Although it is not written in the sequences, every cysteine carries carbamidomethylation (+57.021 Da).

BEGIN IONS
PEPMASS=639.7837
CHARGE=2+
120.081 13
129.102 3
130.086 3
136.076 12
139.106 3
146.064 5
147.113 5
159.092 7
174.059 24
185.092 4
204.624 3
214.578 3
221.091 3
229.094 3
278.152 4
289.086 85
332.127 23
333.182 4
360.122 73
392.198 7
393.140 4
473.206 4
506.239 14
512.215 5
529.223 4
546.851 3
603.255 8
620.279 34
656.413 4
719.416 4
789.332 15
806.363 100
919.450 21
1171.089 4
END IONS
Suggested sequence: [Acetyl]-MDAIWNNNMK
ID confidence: 0.99
Modified residues: acetylation on the N-terminus
Elemental formula: C54H83N15O17S2
Precursor mass error: -0.3 ppm
Explained intensity: 86%
Bonds covered: 9 of 9
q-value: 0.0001
Species: Trichoplusia ni
Order not shown by the fragments: none
Marked peaks:
mz,ion
806.36,y6
289.09,b2
360.12,b3
620.28,y5
174.06,b1
332.13,a3
919.45,y7
789.33,y6-NH3
506.24,y4
603.26,y5-NH3
159.09,imm(W)
392.20,y3
147.11,y1
146.06,a1
473.21,b4
278.15,y2
229.09,int NN
129.10,y1-H2O
130.09,y1-NH3

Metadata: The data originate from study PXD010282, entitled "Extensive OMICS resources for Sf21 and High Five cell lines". Species listed for the study: Spodoptera frugiperda and Trichoplusia ni. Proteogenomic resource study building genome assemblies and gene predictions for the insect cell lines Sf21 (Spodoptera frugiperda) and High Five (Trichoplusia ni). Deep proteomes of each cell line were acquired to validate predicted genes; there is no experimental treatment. Sample details: strain: High Five; material: cells; extract: tryptic peptides, high pH reversed-phase prefractionated; method: MaxQuant Andromeda peak list, HCD FTMS. The proteins had been digested by trypsin. Processing: isotope clusters collapsed and converted to charge 1; other peaks left as measured.